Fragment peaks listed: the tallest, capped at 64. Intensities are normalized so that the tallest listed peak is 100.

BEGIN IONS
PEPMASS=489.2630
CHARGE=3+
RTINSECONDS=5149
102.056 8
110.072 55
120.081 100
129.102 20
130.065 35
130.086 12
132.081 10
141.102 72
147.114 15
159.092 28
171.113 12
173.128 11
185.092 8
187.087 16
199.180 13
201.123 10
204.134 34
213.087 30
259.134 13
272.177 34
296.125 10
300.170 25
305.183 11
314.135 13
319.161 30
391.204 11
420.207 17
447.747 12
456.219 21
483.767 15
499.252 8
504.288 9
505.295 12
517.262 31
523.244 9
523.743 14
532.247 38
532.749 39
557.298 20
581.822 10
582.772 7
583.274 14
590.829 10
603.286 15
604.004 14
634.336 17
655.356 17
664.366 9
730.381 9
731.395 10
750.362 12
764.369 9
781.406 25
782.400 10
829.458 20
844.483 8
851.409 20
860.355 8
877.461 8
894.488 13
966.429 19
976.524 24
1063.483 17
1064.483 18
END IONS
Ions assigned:
147.114  y1 +K
505.295  y4 +AMR
634.336  y5 +E
781.406  y6 +F
391.204  y6(2+)
894.488  y7 +L
447.747  y7(2+)
504.288  y8(2+) +L
129.102  y1-18
130.086  y1-17
764.369  y6-17
877.461  y7-17
102.056  a1
120.081  imm(F)
Peptide: EESLLLFEAMRK
Conf.: high
PTMs: none | Precursor error: +1.7 ppm | Matched intensity: 22% | Cleavages seen: 6 of 11 | From protein: Glutamine--tRNA ligase (Qars1, Q8BML9) | Taxon: Mus musculus | Neutral mass: 1464.767 Da
Probably mixed in: FPRYAEIVHLTLPDGTK, charge 4, m/z 490.02; its peaks: y3 305.183, y4 420.207, y5 517.262, y7 731.395, y8 844.483, b8 976.524

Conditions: Taxonomy: Mus musculus. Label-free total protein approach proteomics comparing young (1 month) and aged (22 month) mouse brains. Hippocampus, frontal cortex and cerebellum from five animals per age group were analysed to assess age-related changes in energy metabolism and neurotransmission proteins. Experimental condition: strain: C57BL/10J; extract: SDS lysate, MED FASP LysC and trypsin digest. Cleavage enzyme: trypsin. Note that the data were acquired on Q Exactive HF with HCD fragmentation.